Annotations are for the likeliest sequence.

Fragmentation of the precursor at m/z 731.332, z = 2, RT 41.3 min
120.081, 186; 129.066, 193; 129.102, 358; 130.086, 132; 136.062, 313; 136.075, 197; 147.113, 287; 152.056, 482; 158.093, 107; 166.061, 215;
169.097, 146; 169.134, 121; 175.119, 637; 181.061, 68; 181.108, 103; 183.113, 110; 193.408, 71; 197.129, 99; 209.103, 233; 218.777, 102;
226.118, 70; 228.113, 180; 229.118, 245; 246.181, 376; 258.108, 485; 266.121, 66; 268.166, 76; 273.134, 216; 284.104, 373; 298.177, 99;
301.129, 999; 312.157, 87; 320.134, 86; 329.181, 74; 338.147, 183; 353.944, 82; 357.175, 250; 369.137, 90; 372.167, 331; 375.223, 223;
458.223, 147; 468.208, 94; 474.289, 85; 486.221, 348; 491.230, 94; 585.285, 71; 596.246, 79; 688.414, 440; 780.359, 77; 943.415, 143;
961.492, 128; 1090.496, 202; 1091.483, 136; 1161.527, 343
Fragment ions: y1 at 175.119, y6 at 780.359, y7 at 943.415, y8 at 1090.496, y9 at 1161.527, b2 at 301.129, b3 at 372.167, y1-17 at 158.093, a2 at 273.134, immonium F at 120.081, immonium Y at 136.075
Leading candidate: YHAFYQQAYDR [secure, 99%]
Modified residues: none
Elemental formula: C68H88N18O19
Calculated mass: 1460.6473 Da
Intensity explained: 31%
Cleavages seen: 5 of 10
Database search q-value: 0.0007
Source protein: Protease 3 (ptrA, B4F2F8)
Organism: Proteus mirabilis
Order not fixed by the main ion series: Y1-H2, Q6-D10

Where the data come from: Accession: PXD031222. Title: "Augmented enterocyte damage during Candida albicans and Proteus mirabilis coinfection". The study's record names Candida albicans and Proteus mirabilis HI4320. Sample conditions: strain: HI4320; medium: KBM cell culture medium; treatment: none (unconditioned medium); time: 5 h. Protein cleavage by trypsin. MS instrument: Q Exactive HF.